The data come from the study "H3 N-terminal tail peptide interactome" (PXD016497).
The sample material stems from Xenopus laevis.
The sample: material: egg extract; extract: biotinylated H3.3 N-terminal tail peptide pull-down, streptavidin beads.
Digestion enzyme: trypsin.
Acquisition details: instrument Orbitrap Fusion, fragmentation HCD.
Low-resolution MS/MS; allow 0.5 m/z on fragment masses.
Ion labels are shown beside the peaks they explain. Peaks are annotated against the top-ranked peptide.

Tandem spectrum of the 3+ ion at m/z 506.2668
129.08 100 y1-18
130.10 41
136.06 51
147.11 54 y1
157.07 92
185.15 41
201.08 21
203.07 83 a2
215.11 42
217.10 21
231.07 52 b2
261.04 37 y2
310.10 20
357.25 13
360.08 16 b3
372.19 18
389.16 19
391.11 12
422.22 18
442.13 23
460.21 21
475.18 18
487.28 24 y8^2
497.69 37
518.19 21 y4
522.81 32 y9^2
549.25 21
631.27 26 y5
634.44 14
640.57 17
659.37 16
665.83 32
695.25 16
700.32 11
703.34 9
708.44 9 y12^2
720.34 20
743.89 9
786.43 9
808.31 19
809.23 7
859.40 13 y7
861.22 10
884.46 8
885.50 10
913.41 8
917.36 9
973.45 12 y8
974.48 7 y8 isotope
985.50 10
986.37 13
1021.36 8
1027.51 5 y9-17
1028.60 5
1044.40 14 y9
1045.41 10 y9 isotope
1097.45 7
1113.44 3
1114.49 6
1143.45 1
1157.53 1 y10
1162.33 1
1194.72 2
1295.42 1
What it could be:
1. TEEIANDIIKENK 99%
Modifications: none
Precursor error: +0.3 ppm
Measured neutral mass: 1515.779 Da